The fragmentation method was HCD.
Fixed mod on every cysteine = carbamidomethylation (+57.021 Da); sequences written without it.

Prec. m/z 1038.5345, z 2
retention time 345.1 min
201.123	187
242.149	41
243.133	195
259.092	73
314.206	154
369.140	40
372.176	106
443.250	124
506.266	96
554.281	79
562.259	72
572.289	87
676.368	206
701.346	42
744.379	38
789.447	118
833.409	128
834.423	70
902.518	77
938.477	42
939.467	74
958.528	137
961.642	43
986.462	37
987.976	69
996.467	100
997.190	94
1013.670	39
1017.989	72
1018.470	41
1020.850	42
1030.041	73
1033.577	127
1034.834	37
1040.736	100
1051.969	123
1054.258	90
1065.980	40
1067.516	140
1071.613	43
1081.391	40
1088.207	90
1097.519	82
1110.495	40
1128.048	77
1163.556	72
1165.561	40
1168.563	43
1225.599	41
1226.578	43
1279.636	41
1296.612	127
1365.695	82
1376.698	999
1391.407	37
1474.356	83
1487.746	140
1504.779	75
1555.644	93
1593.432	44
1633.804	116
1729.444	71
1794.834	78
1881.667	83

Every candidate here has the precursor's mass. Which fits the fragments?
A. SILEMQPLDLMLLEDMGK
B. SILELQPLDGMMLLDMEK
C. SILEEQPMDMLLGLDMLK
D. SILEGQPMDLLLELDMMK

(C)
Match counts for b and y ions: 5 for A, 5 for B, 13 for C and 5 for D.

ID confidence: 99%
Assignments: y12 at 1376.70; y6 at 676.37; internal-LE at 243.13; b2 at 201.12; b3 at 314.21; y13-NH3 at 1487.75; y9 at 1033.58; b4 at 443.25; y7 at 789.45; y14 at 1633.80; internal-LEE at 372.18; y4 at 506.27; b5 at 572.29; b5-H2O at 554.28; y13 at 1504.78; internal-EE at 259.09; y16^2 at 938.48; y11 at 1279.64; y13-NH3^2 at 744.38